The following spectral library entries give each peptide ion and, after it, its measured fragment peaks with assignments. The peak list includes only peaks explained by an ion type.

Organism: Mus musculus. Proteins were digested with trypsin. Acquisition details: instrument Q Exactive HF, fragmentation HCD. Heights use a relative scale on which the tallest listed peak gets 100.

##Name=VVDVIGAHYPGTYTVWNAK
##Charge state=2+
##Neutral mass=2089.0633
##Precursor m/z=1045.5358
m/e	int	assignment
147.113	100	y1
314.170	98	b3
1136.570	92	y10
518.270	81	y4
954.497	74	b9
129.102	65	y1-H2O
791.439	57	b8
159.091	55	imm W
1299.628	33	y11
413.238	28	b4
218.150	28	y2
136.075	21	imm Y
385.245	21	a4
199.143	20	b2
332.195	19	y3
130.085	17	y1-NH3
266.126	16	GAH internal
Confidence: almost certain, 99%

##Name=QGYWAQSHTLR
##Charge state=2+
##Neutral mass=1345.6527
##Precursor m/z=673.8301
m/e	int	assignment
159.091	100	imm W
812.434	94	y7
175.119	78	y1
136.075	58	imm Y
998.518	53	y8
741.399	52	y6
349.150	39	b3
613.338	38	y5
168.078	35	b2-H2O
186.089	34	b2
332.124	20	b3-NH3
158.093	19	a2
1161.585	19	y9
518.198	17	b4-NH3
389.251	17	y3
526.310	12	y4
664.830	11	p-H2O^2
665.321	9	p-NH3^2
288.203	9	y2
1218.604	8	y10
169.060	6	b2-NH3
491.252	6	y8-NH3^2
200.103	6	AQ internal
724.379	5	y6-NH3
321.154	5	a3
Confidence: almost certain, 99%

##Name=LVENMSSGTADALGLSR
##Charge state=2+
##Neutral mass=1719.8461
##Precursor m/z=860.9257
m/e	int	assignment
1134.572	100	y12
185.164	65	a2
1047.541	47	y11
616.374	43	y6
960.505	43	y10
213.159	42	b2
244.092	28	EN internal
432.253	23	y4
175.118	23	y1
1265.595	21	y13
802.429	19	y8
903.478	16	y9
1508.675	16	y15
731.399	13	y7
343.160	8	VEN internal
456.243	8	b4
1116.550	7	y12-H2O
226.081	7	EN-H2O internal
342.201	6	b3
262.150	6	y2
375.129	6	ENM internal
851.922	5	p-H2O^2
357.120	5	ENM-H2O internal
439.223	4	b4-NH3
185.127	4	AL internal
201.122	4	LS internal
258.145	4	GLS internal
Confidence: almost certain, 99%

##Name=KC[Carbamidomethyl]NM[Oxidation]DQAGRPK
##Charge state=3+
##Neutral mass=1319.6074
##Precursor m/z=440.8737
m/e	int	assignment
129.102	100	y1-H2O
528.325	79	y5
457.288	55	y4
244.165	27	y2
639.356	23	y6-NH3
320.183	21	y6-NH3^2
386.149	20	b3-NH3
656.380	16	y6
403.174	15	b3
Confidence: almost certain, 99%

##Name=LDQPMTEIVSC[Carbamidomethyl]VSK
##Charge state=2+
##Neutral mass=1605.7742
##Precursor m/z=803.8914
m/e	int	assignment
1250.607	100	y11
580.274	75	y5
1022.513	62	y9
679.341	52	y6
229.120	48	b2
792.428	44	y7
129.102	39	y1-H2O
234.144	37	y2
357.176	31	b3
572.273	26	PMTEI internal
921.460	25	y8
201.122	25	a2
459.191	24	PMTE internal
1153.550	24	y10
244.092	22	DQ internal
493.243	22	y4
680.830	21	y12-H2O^2
147.112	18	y1
330.147	17	PMT internal
229.098	16	PM internal
130.086	14	y1-NH3
226.117	13	QP internal
312.137	13	PMT-H2O internal
333.212	12	y3
1232.596	10	y11-H2O
347.139	8	VSC[Carbamidomethyl] internal
344.182	6	TEI internal
671.345	6	PMTEIV internal
625.811	5	y11^2
616.808	5	y11-H2O^2
1361.625	4	y12-NH3
248.070	4	SC[Carbamidomethyl] internal
454.226	4	b4
329.181	4	a3
Confidence: almost certain, 99%